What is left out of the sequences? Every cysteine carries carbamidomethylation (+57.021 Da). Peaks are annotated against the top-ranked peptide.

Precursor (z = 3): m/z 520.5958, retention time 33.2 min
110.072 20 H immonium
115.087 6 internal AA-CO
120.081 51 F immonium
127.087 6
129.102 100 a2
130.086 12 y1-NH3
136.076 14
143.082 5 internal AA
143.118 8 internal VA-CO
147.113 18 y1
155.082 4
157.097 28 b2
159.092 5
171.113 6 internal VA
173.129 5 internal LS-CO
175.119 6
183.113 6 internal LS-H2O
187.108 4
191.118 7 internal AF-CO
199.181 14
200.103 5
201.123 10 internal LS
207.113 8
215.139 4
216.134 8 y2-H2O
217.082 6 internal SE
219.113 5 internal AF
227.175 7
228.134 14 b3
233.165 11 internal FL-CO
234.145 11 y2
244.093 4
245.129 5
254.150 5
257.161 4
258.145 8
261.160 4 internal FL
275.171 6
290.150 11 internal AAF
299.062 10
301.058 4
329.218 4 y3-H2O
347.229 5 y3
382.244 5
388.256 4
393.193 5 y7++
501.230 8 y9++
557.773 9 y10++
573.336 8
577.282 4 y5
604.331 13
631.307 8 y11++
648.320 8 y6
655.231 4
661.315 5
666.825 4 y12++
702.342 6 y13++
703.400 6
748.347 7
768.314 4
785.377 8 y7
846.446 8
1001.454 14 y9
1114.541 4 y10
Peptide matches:
#1 GVAAFLSEHADDLSK	very high
Calculated monoisotopic mass: 1558.7627 Da | Share of listed intensity explained: 70% | Protein: Thioredoxin peroxidase (VSAL_I2441, B6EK71) | Location: 188-202 | Order taken from the database: G1-V2, S7-E8

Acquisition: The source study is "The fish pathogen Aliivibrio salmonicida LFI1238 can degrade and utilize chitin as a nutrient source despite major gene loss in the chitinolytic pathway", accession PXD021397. Sample: Aliivibrio salmonicida LFI1238. Experimental condition: strain: LFI1238; medium: minimal medium with 1% beta-chitin as sole carbon source; time: mid-exponential phase. Digestion was done with trypsin. Measured on Q Exactive (HCD).